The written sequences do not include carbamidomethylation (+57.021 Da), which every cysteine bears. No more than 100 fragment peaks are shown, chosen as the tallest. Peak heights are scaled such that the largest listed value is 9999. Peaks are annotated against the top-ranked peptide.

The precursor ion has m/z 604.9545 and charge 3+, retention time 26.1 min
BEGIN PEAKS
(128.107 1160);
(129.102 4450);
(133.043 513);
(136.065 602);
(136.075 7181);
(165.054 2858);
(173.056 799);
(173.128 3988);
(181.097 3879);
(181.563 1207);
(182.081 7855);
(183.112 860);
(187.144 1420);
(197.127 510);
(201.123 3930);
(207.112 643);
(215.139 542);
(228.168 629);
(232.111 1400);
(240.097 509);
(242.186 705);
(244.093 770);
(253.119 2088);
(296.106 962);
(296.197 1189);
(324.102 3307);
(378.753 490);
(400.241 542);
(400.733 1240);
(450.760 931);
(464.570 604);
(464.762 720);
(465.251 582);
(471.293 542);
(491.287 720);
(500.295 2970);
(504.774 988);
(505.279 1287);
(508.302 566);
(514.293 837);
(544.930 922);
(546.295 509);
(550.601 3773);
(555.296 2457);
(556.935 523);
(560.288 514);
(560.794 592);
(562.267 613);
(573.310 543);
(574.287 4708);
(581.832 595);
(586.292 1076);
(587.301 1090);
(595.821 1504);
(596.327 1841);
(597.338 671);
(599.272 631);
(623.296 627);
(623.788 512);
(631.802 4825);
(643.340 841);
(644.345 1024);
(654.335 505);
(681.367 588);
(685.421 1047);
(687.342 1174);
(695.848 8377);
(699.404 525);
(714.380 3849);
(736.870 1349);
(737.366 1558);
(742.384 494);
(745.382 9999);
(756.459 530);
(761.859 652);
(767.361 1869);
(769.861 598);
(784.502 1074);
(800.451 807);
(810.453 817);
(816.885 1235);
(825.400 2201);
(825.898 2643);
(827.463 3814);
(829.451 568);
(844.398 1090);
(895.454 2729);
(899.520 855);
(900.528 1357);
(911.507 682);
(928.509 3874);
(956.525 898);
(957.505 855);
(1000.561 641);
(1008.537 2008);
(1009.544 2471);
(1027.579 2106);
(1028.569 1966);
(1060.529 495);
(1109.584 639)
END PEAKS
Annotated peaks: 573.310 y5 | 644.345 y6 | 800.451 y7 | 400.733 y7++ | 465.251 y8++ | 1060.529 y9 | 574.287 y10++ | 631.802 y11++ | 695.848 y12++ | 745.382 y13++ | 825.400 y14++ | 550.601 y14+++ | 324.102 b2 | 769.861 b13++ | 623.296 y11-NH3++ | 687.342 y12-NH3++ | 736.870 y13-NH3++ | 816.885 y14-NH3++ | 296.106 a2 | 599.272 prec-NH3+++ | 133.043 imm. C(cam) | 136.075 imm. Y | 737.366 y13-NH3++ 13C | 825.898 y14++ 13C
Candidates, best first:
1. YCVKDSMERAAARQQ, 0.99
Modifications: only the fixed ones; Calculated mass: 1811.8407 Da; Precursor error: +0.5 ppm; Explained intensity: 36%; Backbone bonds with an ion: 11 of 14; From protein: MAP kinase-activating death domain protein (MADD, Q8WXG6); Protein positions: 1520-1534; Protein's organism: Homo sapiens; Specificity: one end was not made by the enzyme

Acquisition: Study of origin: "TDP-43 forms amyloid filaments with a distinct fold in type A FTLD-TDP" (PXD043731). The specimen is from Homo sapiens. The protease used was chymotrypsin. MS/MS on Orbitrap Eclipse, fragmentation by HCD.